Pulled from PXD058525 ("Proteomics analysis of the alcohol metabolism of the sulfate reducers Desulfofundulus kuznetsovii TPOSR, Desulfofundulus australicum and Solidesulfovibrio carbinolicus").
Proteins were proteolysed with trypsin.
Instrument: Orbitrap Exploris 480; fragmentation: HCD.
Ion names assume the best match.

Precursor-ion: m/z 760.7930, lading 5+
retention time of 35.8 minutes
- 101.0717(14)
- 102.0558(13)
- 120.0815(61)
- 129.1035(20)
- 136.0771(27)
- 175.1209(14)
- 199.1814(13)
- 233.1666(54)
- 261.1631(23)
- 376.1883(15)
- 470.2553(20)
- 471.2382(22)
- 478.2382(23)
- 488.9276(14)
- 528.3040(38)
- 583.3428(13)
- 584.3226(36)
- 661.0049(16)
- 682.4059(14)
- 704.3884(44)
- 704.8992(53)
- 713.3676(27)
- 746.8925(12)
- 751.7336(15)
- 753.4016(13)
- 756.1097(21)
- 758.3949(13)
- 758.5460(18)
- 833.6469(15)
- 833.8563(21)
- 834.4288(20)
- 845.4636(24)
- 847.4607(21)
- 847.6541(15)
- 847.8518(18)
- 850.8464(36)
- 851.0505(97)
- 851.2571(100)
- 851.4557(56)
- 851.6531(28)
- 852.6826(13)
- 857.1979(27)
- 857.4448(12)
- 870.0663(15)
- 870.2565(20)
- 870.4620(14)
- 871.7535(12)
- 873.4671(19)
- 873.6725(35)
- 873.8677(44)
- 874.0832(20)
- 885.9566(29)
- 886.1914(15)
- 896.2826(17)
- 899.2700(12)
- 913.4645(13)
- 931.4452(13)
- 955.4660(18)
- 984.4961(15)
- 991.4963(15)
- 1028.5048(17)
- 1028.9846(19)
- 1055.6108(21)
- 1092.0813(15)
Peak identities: 101.07 -> imm(Q), 102.06 -> imm(E), 120.08 -> imm(F), 136.08 -> imm(Y), 175.12 -> y1, 233.17 -> a2, 261.16 -> b2, 376.19 -> b3, 470.26 -> y4, 528.30 -> y9(2+), 583.34 -> y5, 682.41 -> y6, 704.39 -> y13(2+), 845.46 -> y7, 870.46 -> y23(3+), 1028.50 -> b10, 1055.61 -> y9
Sequence: FLDPSKPGEGYPFDYLQHTSLPPGTPLYVIHASR, 0.90
Modified residues: none
Calculated mass: 3798.9046 Da
Precursor error: +6.3 ppm
Matched intensity: 27%
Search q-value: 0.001
Precursor neutral mass: 3798.929 Da